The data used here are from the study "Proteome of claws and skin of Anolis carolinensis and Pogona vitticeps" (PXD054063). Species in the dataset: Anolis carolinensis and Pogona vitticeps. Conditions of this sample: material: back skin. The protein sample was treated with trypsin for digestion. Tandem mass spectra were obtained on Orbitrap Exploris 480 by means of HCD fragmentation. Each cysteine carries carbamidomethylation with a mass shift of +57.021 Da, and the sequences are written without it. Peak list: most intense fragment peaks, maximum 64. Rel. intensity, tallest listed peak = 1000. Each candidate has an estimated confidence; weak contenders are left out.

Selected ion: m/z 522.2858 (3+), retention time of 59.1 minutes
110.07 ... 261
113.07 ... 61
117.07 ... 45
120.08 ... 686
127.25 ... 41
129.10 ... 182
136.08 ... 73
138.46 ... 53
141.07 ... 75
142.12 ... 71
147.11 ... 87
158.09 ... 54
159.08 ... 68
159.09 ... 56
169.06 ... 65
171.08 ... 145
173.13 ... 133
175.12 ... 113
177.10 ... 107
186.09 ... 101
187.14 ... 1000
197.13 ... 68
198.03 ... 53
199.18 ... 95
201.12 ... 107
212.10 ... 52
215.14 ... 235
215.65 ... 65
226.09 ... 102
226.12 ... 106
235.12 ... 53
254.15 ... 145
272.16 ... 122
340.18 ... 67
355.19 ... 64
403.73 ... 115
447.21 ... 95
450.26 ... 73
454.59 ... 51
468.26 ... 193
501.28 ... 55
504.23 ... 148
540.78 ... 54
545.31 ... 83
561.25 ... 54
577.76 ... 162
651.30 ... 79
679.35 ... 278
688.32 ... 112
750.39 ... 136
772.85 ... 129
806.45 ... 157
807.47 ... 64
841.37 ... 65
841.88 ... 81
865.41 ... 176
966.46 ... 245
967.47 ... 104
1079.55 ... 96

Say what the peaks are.
* 147.11 = y1 +K
* 468.26 = y4 +PHS
* 679.35 = y6 +PN
* 340.18 = y6++
* 750.39 = y7 +A
* 865.41 = y8 +D
* 966.46 = y9 +T
* 1079.55 = y10 +L
* 215.14 = b2 +TI
* 129.10 = y1-H2O
* 177.10 = y3-H2O++
* 226.12 = y4-NH3++
* 197.13 = b2-H2O
* 355.19 = b4-H2O
* 187.14 = a2
* 141.07 = internal-AS-H2O
* 159.08 = internal-AS
* 173.13 = internal-SL-CO
* 201.12 = internal-SL
* 212.10 = internal-PN
* 235.12 = internal-PH
* 254.15 = internal-IAS-H2O
* 272.16 = internal-IAS
* 110.07 = imm. H

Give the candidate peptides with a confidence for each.
1) TIASLLTDAPNPHSK, probability 99%

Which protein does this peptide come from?
Synaptopodin 2-like protein (SYNPO2L, H9GFS2, Anolis carolinensis), residues 330 to 344 (shared; other genes: 1).

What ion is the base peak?
m/z 187.14 is identified as a2, representing the first 2 residues (TI), charge 1+, minus CO.

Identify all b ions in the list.
b2.